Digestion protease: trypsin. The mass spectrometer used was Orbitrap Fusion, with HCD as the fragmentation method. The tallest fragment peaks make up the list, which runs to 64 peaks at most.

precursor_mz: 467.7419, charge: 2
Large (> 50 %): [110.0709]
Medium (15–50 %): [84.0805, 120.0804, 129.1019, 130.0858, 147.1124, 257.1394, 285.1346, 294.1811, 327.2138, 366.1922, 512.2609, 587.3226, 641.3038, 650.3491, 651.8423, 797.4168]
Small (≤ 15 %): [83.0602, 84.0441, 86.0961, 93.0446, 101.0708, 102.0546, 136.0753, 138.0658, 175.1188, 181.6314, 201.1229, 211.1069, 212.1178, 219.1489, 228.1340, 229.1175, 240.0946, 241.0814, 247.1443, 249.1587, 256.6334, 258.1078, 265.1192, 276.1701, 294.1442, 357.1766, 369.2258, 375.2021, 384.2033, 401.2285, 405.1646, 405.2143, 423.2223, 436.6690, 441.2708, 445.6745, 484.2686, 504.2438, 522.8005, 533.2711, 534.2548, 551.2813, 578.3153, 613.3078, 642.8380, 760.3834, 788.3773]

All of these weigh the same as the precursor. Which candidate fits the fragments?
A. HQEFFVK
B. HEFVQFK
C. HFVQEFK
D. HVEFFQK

(C)
Match counts for b and y ions: 3 for A, 5 for B, 12 for C and 3 for D.

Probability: 99%
Interpreted peaks:
- 147.1124: y(1) +K
- 294.1811: y(2) +F
- 423.2223: y(3) +E
- 551.2813: y(4) +Q
- 650.3491: y(5) +V
- 797.4168: y(6) +F
- 285.1346: b(2) +HF
- 384.2033: b(3) +V
- 512.2609: b(4) +Q
- 256.6334: b(4)++
- 641.3038: b(5) +E
- 788.3773: b(6) +F
- 129.1019: y(1)-H2O
- 130.0858: y(1)-NH3
- 276.1701: y(2)-H2O
- 405.2143: y(3)-H2O
- 533.2711: y(4)-H2O
- 534.2548: y(4)-NH3
- 366.1922: b(3)-H2O
- 257.1394: a(2)
- 484.2686: a(4)
- 613.3078: a(5)
- 219.1489: internal FV-CO
- 228.1340: internal VQ
- 247.1443: internal FV
- 258.1078: internal QE
- 357.1766: internal VQE
- 375.2021: internal FVQ
- 504.2438: internal FVQE
- 84.0441: imm(E-H2O)
- 84.0805: imm(K-NH3)
- 101.0708: imm(Q)
- 102.0546: imm(E)
- 110.0709: imm(H)
- 120.0804: imm(F)